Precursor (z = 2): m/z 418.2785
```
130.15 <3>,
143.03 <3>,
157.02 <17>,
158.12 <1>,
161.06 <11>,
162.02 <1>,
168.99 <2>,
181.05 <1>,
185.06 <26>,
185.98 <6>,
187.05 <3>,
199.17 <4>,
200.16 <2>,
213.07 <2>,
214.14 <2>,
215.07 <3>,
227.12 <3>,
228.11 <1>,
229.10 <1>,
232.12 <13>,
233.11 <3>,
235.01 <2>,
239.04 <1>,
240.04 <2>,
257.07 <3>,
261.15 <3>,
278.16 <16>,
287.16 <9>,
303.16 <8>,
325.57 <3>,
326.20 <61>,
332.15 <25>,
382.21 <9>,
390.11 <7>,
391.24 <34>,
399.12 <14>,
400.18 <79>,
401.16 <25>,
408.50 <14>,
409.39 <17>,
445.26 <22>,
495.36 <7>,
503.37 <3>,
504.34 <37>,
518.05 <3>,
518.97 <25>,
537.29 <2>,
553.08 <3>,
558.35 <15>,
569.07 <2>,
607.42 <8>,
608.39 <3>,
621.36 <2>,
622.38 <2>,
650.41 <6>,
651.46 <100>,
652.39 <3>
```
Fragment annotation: y(2) +PR(+6) 278.16 | y(3) +I 391.24 | y(4) +L 504.34 | y(5) +F 651.46 | y(5)^2 326.20 | b(2) +AL 185.06 | b(3) +F 332.15 | b(4) +L 445.26 | b(5) +I 558.35 | y(2)-NH3 261.15 | a(2) 157.02 | precursor-H2O^2 409.39 | y(5) M+1 652.39
Proposed sequence: ALFLIPR(+6) [99%]
PTMs: a heavy SILAC label on R7
Elemental formula: C35[13C]6H68N10O8
Monoisotopic mass: 834.5423 Da
Share of listed intensity explained: 55%
Bond coverage: 4 of 6
Residues whose order the peaks leave open: A1-L2, P6-R7

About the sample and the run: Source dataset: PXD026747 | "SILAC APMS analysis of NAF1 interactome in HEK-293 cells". organism=Homo sapiens. Sample details: strain: Flp-In T-REx 293; material: cells; time: 3 h induction. The proteins had been digested by trypsin. Instrument = LTQ Orbitrap Elite. MS2 resolution: low (0.5 m/z tolerance).